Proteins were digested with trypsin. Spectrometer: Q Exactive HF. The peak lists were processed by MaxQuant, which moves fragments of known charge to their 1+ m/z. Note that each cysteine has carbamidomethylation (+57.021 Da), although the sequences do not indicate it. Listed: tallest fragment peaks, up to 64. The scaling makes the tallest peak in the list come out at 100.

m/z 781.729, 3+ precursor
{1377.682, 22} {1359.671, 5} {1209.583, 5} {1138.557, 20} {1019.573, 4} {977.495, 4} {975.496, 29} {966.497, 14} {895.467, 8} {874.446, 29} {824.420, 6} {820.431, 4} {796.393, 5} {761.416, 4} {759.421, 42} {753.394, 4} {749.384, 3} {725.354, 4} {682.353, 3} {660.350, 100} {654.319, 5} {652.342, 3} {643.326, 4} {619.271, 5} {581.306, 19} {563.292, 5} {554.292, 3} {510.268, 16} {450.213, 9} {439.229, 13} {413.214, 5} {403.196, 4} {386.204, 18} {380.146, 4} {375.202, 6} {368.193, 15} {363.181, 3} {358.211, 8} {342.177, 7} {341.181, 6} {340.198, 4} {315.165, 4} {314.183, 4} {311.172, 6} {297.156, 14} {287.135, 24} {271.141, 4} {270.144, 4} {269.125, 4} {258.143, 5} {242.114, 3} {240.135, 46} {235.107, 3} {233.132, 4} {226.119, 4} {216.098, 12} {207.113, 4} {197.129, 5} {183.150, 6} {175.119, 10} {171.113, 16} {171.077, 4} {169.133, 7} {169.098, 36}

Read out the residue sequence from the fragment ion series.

Taking the precursor at m/z 781.729 with its charge of 3+, we get a neutral mass of 2342.165 Da.

The y series is read from the C-terminus and starts from water plus a proton (19.018):
y1 175.119: +156.101 = R
y3 363.181: +188.062 = a gap, perhaps G + M, or S + T
y4 450.213: +87.032 = S
y5 563.292: +113.079 = L/I
y6 660.350: +97.058 = P
y7 759.421: +99.071 = V
y8 874.446: +115.025 = D
y9 975.496: +101.050 = T
y10 1138.557: +163.061 = Y
y11 1209.583: +71.026 = A
y13 1377.682: +168.099 = a gap, perhaps A + P
The last y ion falls 965.49 short of MH+, which corresponds to residues not identified by this step

b fragments, read from the N-terminus, starting with one proton (1.007):
b2 171.113: +170.106 = a gap, perhaps A + V, or G + L/I
b3 258.143: +87.030 = S
b4 315.165: +57.022 = G
b5 386.204: +71.039 = A
b7 554.292: +168.088 = a gap, perhaps A + P
b(n) 682.353: +128.061 = a gap, perhaps Q, or A + G
b(n) 753.394: +71.041 = A
b(n) 824.420: +71.026 = A
b(n) 895.467: +71.047 = A
b(n) 966.497: +71.030 = A

Partial sequence: <170.106>SGA<168.088><128.061>AAAA<168.099>AYTDVPLS<188.062>R. L = Leu or Ile.

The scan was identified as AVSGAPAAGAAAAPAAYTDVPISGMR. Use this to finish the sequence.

170.106 Da is AV, whose residues add up to 170.106.
168.088 Da is PA, whose residues add up to 168.090.
128.061 Da is AG, whose residues add up to 128.059.
168.099 Da is PA, whose residues add up to 168.090.
188.062 Da is GM, whose residues add up to 188.062.
The whole peptide comes to 2342.169 Da, against 2342.165 measured.

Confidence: confident
Annotated peaks: 169.098 is int(AP), 169.133 is int(VP-CO), 171.113 is b2+, 175.119 is y1+, 197.129 is int(VP), 207.113 is int(AY-CO), 216.098 is int(SGA), 226.119 is int(GAP), 235.107 is int(AY), 240.135 is b3-H2O+, 258.143 is b3+, 271.141 is int(AAGA), 297.156 is b4-H2O+, 311.172 is int(APAA), 315.165 is b4+, 358.211 is a5+, 363.181 is y3+, 368.193 is b5-H2O+, 380.146 is int(YTD), 386.204 is b5+, 403.196 is int(PAAY), 439.229 is int(PAAGAA), 450.213 is y4+, 554.292 is b7+, 563.292 is y5+, 619.271 is int(PAAYTD), 643.326 is y6-NH3+, 660.350 is y6+, 682.353 is b9+, 753.394 is b10+, 759.421 is y7+, 824.420 is b11+, 874.446 is y8+, 895.467 is b12+, 966.497 is b13+, 975.496 is y9+, 1138.557 is y10+, 1209.583 is y11+, 1359.671 is y13-H2O+, 1377.682 is y13+